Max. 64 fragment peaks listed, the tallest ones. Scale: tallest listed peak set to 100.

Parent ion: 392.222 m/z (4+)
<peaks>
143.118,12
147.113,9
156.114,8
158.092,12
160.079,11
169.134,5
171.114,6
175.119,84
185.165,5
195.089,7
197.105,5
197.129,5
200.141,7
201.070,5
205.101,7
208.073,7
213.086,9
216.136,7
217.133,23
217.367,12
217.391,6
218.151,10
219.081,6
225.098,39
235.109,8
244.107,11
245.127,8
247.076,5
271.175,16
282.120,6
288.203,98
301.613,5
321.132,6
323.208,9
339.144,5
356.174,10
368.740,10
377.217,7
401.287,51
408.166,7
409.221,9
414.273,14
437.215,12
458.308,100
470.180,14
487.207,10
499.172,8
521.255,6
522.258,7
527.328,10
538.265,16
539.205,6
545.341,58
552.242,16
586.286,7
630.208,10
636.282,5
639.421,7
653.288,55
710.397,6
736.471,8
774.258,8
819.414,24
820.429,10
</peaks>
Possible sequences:
  PFSASKPDPPKPVAK (weak, 50%)
  QAVAYRQM[Oxidation]SLLLR with an M+1 precursor (very weak, 10%)
Peak annotations (top candidate):
147.11  y1+
200.14  y2-H2O+
217.13  a2+
218.15  y2+
245.13  b2+
368.74  y7++
414.27  y4+
639.42  y6+
736.47  y7+

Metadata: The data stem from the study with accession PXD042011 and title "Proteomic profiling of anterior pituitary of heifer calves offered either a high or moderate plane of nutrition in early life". Organism(s): Bos taurus. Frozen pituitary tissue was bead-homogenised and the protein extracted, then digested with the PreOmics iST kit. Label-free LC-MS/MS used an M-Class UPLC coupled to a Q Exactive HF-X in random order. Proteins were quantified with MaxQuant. Experimental condition: material: anterior pituitary; time: 21 weeks of age. The protease used was trypsin. For these spectra the fragmentation method was HCD.